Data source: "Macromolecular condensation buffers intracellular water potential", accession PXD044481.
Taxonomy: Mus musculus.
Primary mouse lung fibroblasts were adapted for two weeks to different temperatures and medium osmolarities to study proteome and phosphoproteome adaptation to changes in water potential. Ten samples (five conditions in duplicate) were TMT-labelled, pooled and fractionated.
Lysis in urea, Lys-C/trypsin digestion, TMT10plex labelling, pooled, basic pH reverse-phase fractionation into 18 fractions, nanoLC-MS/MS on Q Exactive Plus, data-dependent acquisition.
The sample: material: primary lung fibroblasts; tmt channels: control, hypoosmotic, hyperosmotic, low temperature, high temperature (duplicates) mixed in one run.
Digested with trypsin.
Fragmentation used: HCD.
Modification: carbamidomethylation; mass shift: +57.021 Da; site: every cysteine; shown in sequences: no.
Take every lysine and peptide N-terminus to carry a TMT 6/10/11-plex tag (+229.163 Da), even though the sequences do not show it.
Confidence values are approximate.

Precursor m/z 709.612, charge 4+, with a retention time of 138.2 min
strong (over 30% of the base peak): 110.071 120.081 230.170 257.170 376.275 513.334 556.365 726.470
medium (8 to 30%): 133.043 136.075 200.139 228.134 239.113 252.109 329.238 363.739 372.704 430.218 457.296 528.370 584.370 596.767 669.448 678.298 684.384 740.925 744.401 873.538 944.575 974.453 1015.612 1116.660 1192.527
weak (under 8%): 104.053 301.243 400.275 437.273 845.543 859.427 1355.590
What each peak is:
- y1 +K, 376.28
- y2 +H, 513.33
- y2²⁺, 257.17
- y3 +A, 584.37
- y4 +C, 744.40
- y4²⁺, 372.70
- y5 +D, 859.43
- y5²⁺, 430.22
- y6 +D, 974.45
- y8 +SM, 1192.53
- y8²⁺, 596.77
- y9 +Y, 1355.59
- y9²⁺, 678.30
- b1 +V, 329.24
- b2 +A, 400.28
- b3 +G, 457.30
- b4 +V, 556.37
- b5 +L, 669.45
- b6 +G, 726.47
- b7 +F, 873.54
- b8 +A, 944.58
- b9 +A, 1015.61
- b10 +T, 1116.66
- b12²⁺ +HN, 684.38
- b13²⁺ +L, 740.93
- a1, 301.24
- a4, 528.37
- a7, 845.54
- int NL-CO, 200.14
- int NL, 228.13
- int TH, 239.11
- int HN, 252.11
- M immonium, 104.05
- H immonium, 110.07
- F immonium, 120.08
- C(cam) immonium, 133.04
- Y immonium, 136.08
- tag ion, 230.17
Rank 1: VAGVLGFAATHNLYSMDDCAHK
Est. probability: 99%
PTMs: only the fixed ones | Elemental formula: C119[13C]8H197N31[15N]2O36S2 | Monoisotopic mass: 2834.4250 Da | Intensity explained: 98% | Bonds covered: 19 of 21 | From protein: N-terminal kinase-like protein (Scyl1, Q9EQC5) | Protein positions: 485-506 | Organism: Mus musculus | Measured neutral mass: 2834.419 Da